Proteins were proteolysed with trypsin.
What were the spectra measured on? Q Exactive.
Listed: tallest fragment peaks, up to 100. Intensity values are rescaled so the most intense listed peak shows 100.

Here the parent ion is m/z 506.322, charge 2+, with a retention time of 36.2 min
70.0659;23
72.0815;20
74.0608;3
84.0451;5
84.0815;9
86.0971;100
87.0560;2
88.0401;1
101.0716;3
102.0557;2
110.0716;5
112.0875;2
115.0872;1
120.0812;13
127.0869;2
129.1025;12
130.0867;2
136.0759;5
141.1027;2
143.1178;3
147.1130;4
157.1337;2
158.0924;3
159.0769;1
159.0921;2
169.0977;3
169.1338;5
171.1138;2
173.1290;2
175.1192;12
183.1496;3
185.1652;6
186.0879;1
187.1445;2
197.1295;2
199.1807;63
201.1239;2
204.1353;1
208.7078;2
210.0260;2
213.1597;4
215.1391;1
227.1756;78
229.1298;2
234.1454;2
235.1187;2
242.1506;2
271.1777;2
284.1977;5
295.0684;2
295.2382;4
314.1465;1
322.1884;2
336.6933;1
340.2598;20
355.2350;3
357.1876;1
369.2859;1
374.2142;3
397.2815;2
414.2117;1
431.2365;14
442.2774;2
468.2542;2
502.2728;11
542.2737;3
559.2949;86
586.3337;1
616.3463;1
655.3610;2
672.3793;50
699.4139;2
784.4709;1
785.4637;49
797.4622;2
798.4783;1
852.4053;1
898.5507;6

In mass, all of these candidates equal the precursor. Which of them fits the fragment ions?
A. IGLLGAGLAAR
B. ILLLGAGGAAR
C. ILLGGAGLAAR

B, sequence ILLLGAGGAAR. b and y ions matched in the spectrum: 5 for A, 11 for B and 8 for C.

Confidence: 0.99
Peak labels: imm L/I at 86.0971, imm R-NH3 at 112.0875, int LG-CO at 143.1178, y1-NH3 at 158.0924, int LG at 171.1138, y1 at 175.1192, int GAG at 186.0879, a2 at 199.1807, b2 at 227.1756, y2-NH3 at 229.1298, int LGA at 242.1506, int LLG at 284.1977, y8++ at 336.6933, b3 at 340.2598, int LLGA at 355.2350, y4-NH3 at 357.1876, y4 at 374.2142, int LLLG at 397.2815, y5-NH3 at 414.2117, y5 at 431.2365, y6 at 502.2728, y7-NH3 at 542.2737, y7 at 559.2949, y8 at 672.3793, y9 at 785.4637, y10 at 898.5507